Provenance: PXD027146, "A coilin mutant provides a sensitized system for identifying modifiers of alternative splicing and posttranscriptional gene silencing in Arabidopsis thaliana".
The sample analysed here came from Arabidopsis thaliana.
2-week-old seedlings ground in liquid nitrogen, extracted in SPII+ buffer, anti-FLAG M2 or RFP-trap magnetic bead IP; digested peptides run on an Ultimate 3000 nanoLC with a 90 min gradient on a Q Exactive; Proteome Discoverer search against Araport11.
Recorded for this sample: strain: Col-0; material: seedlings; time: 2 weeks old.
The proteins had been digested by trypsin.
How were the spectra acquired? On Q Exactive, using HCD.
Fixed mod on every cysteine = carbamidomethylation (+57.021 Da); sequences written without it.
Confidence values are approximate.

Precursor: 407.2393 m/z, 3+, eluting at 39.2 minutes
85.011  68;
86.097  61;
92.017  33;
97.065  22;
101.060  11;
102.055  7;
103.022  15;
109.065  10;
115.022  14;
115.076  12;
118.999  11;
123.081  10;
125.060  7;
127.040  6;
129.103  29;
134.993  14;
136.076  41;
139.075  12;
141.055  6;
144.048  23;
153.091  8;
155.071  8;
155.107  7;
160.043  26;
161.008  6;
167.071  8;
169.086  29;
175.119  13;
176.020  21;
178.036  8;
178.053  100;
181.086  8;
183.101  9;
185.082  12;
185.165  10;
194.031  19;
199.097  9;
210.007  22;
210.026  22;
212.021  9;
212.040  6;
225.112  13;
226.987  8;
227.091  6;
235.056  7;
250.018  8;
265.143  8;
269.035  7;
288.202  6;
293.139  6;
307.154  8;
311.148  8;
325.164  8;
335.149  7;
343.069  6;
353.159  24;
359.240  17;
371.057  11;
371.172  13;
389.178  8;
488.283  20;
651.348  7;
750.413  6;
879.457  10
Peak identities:
175.119 → y1
288.202 → y2
359.240 → y3
488.283 → y4
651.348 → y5
750.413 → y6
879.457 → y7
185.165 → a2
86.097 → imm. L/I
102.055 → imm. E
136.076 → imm. Y
Leading candidate: LVKEVYEALR
P(correct): 0.99
Elemental formula: C56H94N14O16 | Calculated monoisotopic mass: 1218.6972 Da | Mass error: -0.9 ppm | Share of listed intensity explained: 20% | Measured neutral mass: 1218.696 Da | Residues whose order the peaks leave open: L1-K3